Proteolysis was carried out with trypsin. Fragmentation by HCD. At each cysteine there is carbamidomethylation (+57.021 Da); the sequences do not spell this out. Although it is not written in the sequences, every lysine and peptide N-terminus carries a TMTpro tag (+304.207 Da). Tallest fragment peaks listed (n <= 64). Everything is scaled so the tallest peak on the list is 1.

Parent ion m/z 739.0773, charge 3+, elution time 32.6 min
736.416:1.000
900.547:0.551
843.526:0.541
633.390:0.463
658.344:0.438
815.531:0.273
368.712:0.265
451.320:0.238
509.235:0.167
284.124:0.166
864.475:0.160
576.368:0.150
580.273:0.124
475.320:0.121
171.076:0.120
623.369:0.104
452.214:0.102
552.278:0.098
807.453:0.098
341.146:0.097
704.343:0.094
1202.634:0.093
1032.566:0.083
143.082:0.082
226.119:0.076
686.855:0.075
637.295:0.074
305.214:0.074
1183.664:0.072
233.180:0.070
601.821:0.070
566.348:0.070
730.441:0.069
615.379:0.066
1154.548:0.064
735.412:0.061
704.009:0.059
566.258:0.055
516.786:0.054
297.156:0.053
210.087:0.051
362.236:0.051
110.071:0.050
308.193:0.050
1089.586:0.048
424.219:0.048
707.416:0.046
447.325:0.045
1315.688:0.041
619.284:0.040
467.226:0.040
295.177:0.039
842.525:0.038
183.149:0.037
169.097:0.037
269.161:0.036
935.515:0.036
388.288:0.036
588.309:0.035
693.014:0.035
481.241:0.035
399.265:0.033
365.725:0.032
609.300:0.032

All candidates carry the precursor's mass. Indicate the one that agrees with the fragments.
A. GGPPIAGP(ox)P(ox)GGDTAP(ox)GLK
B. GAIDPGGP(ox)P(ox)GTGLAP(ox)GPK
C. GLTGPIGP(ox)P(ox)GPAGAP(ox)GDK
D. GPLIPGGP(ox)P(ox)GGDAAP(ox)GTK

C (GLTGPIGP(ox)P(ox)GPAGAP(ox)GDK). The number of matched b and y ions is 2 for A, 2 for B, 24 for C and 2 for D.

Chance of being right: 0.90
Matched peaks: GP(ox)-CO internal 143.08, PA internal 169.10, GP(ox) internal 171.08, GPA internal 226.12, GP(ox)P(ox) internal 284.12, PAGA internal 297.16, intact tag 305.21, GP(ox)P(ox)G internal 341.15, b_1 362.24, y_4^2 368.71, a_2 447.33, y_1 451.32, P(ox)P(ox)GPA internal 452.21, P(ox)GPAGA internal 467.23, b_2 475.32, P(ox)P(ox)GPAG internal 509.24, y_8^2 516.79, y_2 566.35, b_3 576.37, y_10^2 601.82, b_4-H2O 615.38, y_3 623.37, b_4 633.39, y_11^2 658.34, y_12^2 686.86, b_5 730.44, y_4 736.42, y_5 807.45, a_6 815.53, b_6 843.53, y_6 864.48, b_7 900.55, y_7 935.52, y_8 1032.57, y_9 1089.59, b_10 1183.66, y_10 1202.63, y_11 1315.69